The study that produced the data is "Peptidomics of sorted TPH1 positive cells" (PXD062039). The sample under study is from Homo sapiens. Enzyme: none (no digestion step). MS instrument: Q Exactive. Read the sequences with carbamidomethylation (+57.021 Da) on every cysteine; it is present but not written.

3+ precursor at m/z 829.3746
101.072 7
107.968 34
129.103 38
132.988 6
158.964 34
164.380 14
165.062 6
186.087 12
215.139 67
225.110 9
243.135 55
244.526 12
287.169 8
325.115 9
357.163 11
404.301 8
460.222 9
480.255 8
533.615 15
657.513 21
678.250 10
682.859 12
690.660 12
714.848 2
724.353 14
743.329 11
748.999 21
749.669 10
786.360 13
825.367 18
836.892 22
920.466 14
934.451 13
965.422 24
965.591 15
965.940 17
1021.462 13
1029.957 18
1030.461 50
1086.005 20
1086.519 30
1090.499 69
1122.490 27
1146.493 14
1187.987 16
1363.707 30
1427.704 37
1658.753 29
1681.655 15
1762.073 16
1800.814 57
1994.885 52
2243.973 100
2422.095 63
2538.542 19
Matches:
#1 LEGQEEEEDNRDSSM[Oxidation]KLSFRA | fairly high
PTMs: oxidation on M15
Elemental formula: C100H160N30O42S
Precursor mass error: -0.3 ppm
Bonds covered: 6 of 20
From protein: Chromogranin-A (CHGA, P10645)
Marked peaks: 2243.973 -> y19+, 1090.499 -> y19-CH4SO++, 215.139 -> a2+, 1800.814 -> y15+, 243.135 -> b2+, 1427.704 -> y12+, 1363.707 -> y12-CH4SO+, 1122.490 -> y19++, 965.422 -> y16++, 1029.957 -> y17++, 480.255 -> y4+, 101.072 -> Imm-Q